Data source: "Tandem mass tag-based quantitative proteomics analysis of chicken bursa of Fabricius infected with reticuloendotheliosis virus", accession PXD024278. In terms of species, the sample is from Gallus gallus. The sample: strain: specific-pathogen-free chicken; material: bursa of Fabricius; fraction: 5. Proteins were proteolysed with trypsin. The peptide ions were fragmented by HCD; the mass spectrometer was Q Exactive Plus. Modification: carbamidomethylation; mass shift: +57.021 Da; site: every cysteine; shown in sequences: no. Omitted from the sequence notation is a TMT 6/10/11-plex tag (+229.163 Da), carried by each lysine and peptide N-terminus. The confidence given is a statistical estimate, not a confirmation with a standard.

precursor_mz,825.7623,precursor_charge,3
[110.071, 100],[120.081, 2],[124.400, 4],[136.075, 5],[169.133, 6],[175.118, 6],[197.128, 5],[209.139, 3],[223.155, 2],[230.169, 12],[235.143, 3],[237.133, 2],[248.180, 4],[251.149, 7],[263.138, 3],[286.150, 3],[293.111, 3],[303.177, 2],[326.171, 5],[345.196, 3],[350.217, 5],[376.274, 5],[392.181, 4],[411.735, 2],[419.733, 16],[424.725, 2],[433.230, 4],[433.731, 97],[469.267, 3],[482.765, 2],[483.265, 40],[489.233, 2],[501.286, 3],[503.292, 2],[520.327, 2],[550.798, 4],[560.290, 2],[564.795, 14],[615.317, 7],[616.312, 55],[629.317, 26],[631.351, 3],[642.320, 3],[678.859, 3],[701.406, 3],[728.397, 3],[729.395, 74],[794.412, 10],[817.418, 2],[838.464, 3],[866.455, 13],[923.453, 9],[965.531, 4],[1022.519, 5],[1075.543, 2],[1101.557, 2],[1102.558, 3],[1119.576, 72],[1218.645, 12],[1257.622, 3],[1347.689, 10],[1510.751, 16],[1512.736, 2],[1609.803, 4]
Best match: DGVDLHVYEVPVEYQTVQR 99%
Modifications: only the fixed ones | Chemical formula: C108[13C]4H172N27[15N]O35 | Precursor error: +0.3 ppm | Explained intensity: 90% | Bond coverage: 16 of 18 | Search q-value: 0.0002 | Protein: Pyroglutamyl-peptidase I (PGPEP1, A0A8V1A8F9) | Protein positions: 114-132 | Organism: Gallus gallus | Residues whose order the peaks leave open: G2-V3, T16-V17
What each peak is: 175.12 y1, 303.18 y2, 503.29 y4, 631.35 y5, 794.41 y6, 923.45 y7, 1022.52 y8, 1119.58 y9, 560.29 y9^2+, 1218.65 y10, 1347.69 y11, 1510.75 y12, 1609.80 y13, 345.20 b1, 501.29 b3, 616.31 b4, 729.40 b5, 866.46 b6, 433.73 b6^2+, 965.53 b7, 483.27 b7^2+, 564.80 b8^2+, 1257.62 b9, 629.32 b9^2+, 286.15 y2-NH3, 1101.56 y9-H2O, 1102.56 y9-NH3, 424.73 b6-H2O^2+, 838.46 a6, 169.13 internal VP-CO, 197.13 internal VP, 209.14 internal HV-CO, 223.16 internal LH-CO, 235.14 internal VY-CO, 237.13 internal HV, 251.15 internal LH, 263.14 internal VY, 293.11 internal YE, 326.17 internal EVP, 350.22 internal LHV, 392.18 internal VYE, 489.23 internal YEVP, 110.07 Imm-H, 136.08 Imm-Y, 230.17 whole tag